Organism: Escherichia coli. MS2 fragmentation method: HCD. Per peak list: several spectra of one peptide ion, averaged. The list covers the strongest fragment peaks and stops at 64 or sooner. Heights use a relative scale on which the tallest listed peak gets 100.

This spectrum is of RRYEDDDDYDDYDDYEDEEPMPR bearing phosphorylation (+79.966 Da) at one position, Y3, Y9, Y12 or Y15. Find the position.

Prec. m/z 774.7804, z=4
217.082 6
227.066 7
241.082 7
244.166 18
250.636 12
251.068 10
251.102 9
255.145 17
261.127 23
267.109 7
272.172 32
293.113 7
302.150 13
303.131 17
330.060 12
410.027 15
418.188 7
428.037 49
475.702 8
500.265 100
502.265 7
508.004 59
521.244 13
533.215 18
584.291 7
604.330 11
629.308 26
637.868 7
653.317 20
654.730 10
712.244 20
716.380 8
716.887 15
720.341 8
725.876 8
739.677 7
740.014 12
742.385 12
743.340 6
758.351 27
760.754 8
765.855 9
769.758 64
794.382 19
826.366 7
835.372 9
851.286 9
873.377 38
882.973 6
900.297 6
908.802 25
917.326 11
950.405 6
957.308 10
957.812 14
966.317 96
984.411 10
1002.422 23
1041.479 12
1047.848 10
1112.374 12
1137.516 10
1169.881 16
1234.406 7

Modified at Y9: RRYEDDDDY[Phospho]DDYDDYEDEEPMPR. A fit to b9++ at 654.730, b10++ at 712.244 and b11++ at 769.758 is obtained with Y9 and not with Y12. Fits Y9, not Y3: b8++ at 533.215, b5+ at 720.341 and b6+ at 835.372. There is a fit between b11++ at 769.758, b13++ at 908.802 and b14++ at 966.317 and Y9, and none between b11++ at 769.758, b13++ at 908.802 and b14++ at 966.317 and Y15.

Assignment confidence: near certain, 99%
Marked peaks:
500.265: y4+
966.317: b14++
769.758: b11++
873.377: y7+
272.172: y2+
758.351: y6+
629.308: y5+
908.802: b13++
1002.422: y8+
712.244: b10++
533.215: b8++
255.145: y2-NH3+
1169.881: b17++
957.812: b14-NH3++
250.636: y4++
1112.374: b16++
654.730: b9++
984.411: y8-H2O+
1047.848: b15++
957.308: b14-H2O++
835.372: b6+
851.286: b12++
720.341: b5+
475.702: b7++
760.754: b11-H2O++
293.113: internal YE
1234.406: b18++
418.188: b6++
900.297: b13-NH3++
950.405: b7+